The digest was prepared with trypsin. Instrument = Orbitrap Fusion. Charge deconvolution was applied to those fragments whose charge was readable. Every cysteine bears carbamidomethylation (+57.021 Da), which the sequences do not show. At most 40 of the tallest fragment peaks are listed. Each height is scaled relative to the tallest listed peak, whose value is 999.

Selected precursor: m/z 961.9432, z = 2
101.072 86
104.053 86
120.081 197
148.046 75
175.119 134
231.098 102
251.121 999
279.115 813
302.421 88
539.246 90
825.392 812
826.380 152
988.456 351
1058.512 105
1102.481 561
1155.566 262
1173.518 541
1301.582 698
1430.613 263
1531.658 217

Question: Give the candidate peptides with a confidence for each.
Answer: MFITEGAANYPSMTAYR
Est. probability: 0.99

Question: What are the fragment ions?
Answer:
immonium M	104.053
immonium F	120.081
y1	175.119
int(TE)	231.098
a2	251.121
b2	279.115
y7	825.392
y8	988.456
y9	1102.481
y10	1173.518
y12	1301.582
y13	1430.613
y14	1531.658

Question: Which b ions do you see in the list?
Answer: b2.

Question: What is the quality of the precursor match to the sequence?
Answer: Expected m/z 961.9424; deviation +0.8 ppm.